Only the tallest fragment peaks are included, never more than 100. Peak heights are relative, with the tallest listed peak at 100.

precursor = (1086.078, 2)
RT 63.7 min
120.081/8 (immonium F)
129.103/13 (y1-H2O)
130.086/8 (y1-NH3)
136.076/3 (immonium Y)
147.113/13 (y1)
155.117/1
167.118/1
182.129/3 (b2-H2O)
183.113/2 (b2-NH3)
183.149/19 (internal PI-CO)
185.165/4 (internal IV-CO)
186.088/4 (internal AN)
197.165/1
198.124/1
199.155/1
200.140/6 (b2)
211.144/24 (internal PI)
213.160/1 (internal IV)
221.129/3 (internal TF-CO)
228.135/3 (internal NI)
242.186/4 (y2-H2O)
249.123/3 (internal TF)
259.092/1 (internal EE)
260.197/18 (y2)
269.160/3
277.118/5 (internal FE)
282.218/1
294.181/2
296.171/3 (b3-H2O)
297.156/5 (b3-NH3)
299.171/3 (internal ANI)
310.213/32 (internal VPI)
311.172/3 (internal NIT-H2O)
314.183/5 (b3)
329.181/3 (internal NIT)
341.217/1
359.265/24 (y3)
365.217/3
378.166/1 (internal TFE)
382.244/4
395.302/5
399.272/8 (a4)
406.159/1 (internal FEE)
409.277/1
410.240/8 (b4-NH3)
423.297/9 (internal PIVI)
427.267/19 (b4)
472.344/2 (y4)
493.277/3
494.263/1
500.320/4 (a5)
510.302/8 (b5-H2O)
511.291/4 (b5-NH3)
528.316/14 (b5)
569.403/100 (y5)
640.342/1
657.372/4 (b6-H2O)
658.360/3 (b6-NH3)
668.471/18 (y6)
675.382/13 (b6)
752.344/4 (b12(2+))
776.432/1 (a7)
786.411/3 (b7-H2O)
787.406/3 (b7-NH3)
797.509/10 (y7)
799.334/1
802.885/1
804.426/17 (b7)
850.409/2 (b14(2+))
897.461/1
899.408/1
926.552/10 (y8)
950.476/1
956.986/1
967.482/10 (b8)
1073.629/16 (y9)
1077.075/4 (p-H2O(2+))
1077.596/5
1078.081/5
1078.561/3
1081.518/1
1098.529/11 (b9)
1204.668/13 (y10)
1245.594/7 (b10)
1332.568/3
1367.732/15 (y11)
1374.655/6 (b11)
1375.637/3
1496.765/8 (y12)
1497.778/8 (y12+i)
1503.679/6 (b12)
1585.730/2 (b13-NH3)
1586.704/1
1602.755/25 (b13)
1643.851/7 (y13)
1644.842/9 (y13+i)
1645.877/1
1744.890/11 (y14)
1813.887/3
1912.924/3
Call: KANITFEYMFEEVPIVIK
Reliability: secure, 99%
Formula: C103H159N21O28S; Intensity explained: 90%; Bonds covered: 16 of 17; Source protein: Eukaryotic translation initiation factor 3 subunit H (EIF3H, O15372); Order not shown by the fragments: K1-A2

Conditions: The biological material was derived from Homo sapiens. Cleavage enzyme: trypsin. Fragmented using HCD.